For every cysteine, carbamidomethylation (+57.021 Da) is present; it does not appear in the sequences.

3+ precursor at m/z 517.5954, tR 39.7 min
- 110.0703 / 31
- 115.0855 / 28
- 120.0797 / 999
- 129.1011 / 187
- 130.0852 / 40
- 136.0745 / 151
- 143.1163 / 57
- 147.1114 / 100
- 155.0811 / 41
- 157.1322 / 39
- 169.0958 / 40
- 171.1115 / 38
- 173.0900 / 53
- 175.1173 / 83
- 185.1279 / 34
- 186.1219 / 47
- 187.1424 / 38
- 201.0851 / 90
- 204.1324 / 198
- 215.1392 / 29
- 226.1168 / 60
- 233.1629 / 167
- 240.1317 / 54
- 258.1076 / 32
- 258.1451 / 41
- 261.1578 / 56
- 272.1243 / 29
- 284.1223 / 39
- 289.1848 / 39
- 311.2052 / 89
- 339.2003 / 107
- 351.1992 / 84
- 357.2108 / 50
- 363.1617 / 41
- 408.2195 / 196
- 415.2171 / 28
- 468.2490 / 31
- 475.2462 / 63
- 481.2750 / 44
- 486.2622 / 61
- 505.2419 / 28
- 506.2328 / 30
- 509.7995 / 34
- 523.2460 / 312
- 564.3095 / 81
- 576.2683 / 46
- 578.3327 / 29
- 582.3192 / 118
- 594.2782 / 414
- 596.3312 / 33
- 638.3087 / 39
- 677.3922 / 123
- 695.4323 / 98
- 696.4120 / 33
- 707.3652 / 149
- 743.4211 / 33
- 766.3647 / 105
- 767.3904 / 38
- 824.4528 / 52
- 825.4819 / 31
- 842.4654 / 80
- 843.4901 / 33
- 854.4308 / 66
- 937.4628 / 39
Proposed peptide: AETLAEAVAGYGEAAK - 99%
Mods: none
Formula: C67H107N17O25
Calculated mass: 1549.7624 Da
Observed mass: 1549.764 Da
Residues whose order the peaks leave open: A1-E2, T3-L4, A5-V8, A9-G10, G12-E13
Interpreted peaks:
- 110.0703 / 31 = unknown
- 115.0855 / 28 = unknown
- 120.0797 / 999 = unknown
- 129.1011 / 187 = y1-H2O
- 130.0852 / 40 = y1-NH3
- 136.0745 / 151 = immonium Y
- 143.1163 / 57 = unknown
- 147.1114 / 100 = y1
- 155.0811 / 41 = unknown
- 157.1322 / 39 = unknown
- 169.0958 / 40 = unknown
- 171.1115 / 38 = unknown
- 173.0900 / 53 = a2
- 175.1173 / 83 = unknown
- 185.1279 / 34 = unknown
- 186.1219 / 47 = unknown
- 187.1424 / 38 = unknown
- 201.0851 / 90 = b2
- 204.1324 / 198 = unknown
- 215.1392 / 29 = unknown
- 226.1168 / 60 = unknown
- 233.1629 / 167 = unknown
- 240.1317 / 54 = unknown
- 258.1076 / 32 = unknown
- 258.1451 / 41 = unknown
- 261.1578 / 56 = unknown
- 272.1243 / 29 = unknown
- 284.1223 / 39 = b3-H2O
- 289.1848 / 39 = y3
- 311.2052 / 89 = unknown
- 339.2003 / 107 = unknown
- 351.1992 / 84 = unknown
- 357.2108 / 50 = unknown
- 363.1617 / 41 = unknown
- 408.2195 / 196 = unknown
- 415.2171 / 28 = b4
- 468.2490 / 31 = unknown
- 475.2462 / 63 = y5
- 481.2750 / 44 = unknown
- 486.2622 / 61 = unknown
- 505.2419 / 28 = unknown
- 506.2328 / 30 = unknown
- 509.7995 / 34 = unknown
- 523.2460 / 312 = unknown
- 564.3095 / 81 = unknown
- 576.2683 / 46 = unknown
- 578.3327 / 29 = unknown
- 582.3192 / 118 = unknown
- 594.2782 / 414 = unknown
- 596.3312 / 33 = unknown
- 638.3087 / 39 = y6
- 677.3922 / 123 = unknown
- 695.4323 / 98 = unknown
- 696.4120 / 33 = unknown
- 707.3652 / 149 = unknown
- 743.4211 / 33 = unknown
- 766.3647 / 105 = y8
- 767.3904 / 38 = b8-H2O
- 824.4528 / 52 = unknown
- 825.4819 / 31 = unknown
- 842.4654 / 80 = unknown
- 843.4901 / 33 = unknown
- 854.4308 / 66 = unknown
- 937.4628 / 39 = unknown
Probable co-eluting peptide: EKVPAGIFLANGFGK/3 at m/z 516.62, with 204.1324 is y2, 351.1992 is y3, 357.2108 is b3, 408.2195 is y4, 582.3192 is b6, 842.4654 is b8

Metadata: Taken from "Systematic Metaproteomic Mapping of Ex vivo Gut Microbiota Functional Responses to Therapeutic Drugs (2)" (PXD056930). Conditions of this sample: organism: human gut metagenome; material: feces (ex vivo cultured gut microbiota). Proteolysis was carried out with trypsin. Fragmentation: HCD; instrument: Orbitrap Exploris 480.